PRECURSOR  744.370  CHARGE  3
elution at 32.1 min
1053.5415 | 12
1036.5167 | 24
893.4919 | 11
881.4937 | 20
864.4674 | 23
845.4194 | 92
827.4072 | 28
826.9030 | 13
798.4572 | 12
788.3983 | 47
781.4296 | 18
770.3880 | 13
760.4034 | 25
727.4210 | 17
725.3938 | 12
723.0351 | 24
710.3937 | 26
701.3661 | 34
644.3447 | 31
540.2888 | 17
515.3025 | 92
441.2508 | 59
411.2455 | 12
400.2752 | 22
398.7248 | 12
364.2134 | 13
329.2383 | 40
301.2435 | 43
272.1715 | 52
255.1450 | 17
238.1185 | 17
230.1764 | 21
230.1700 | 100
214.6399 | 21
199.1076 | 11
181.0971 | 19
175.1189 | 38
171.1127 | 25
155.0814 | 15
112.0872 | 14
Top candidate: (tmt)-VADEGSGPTAGDM(ox)AGLERPR (0.99)
Monoisotopic mass: 2230.0851 Da; Bonds covered: 12 of 19; Species: Homo sapiens; Neutral mass: 2230.088 Da; Residues whose order the peaks leave open: P8-M13, G15-E17
Peak identities:
| m/z | ion |
|---|---|
| 230.1700 | cleaved tag |
| 845.4194 | b7 |
| 515.3025 | b3 |
| 272.1715 | y2 |
| 788.3983 | b6 |
| 301.2435 | a1 |
| 329.2383 | b1 |
| 175.1189 | y1 |
| 701.3661 | b5 |
| 644.3447 | b4 |
| 827.4072 | b7-H2O |
| 710.3937 | y6-NH3 |
| 171.1127 | GL internal |
| 760.4034 | a6 |
| 723.0351 | precursor-CH4SO³⁺ |
| 400.2752 | b2 |
| 214.6399 | y3²⁺ |
| 881.4937 | y8-CH4SO |
| 181.0971 | PT-H2O internal |
| 781.4296 | y7-NH3 |
| 540.2888 | y4-NH3 |
| 727.4210 | y6 |
| 255.1450 | y2-NH3 |
| 155.0814 | GP internal |
| 112.0872 | R-NH3 immonium |
| 364.2134 | y6²⁺ |
| 770.3880 | b6-H2O |
| 798.4572 | y7 |
| 411.2455 | y3-NH3 |
| 1053.5415 | y10-CH4SO |
| 199.1076 | PT internal |

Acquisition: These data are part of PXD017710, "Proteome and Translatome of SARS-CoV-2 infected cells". The sample is from Homo sapiens. Recorded for this sample: run type: fraction series; material: cells; fraction: 2. Enzyme used for proteolysis: trypsin. Fragmentation: HCD; instrument: Q Exactive HF.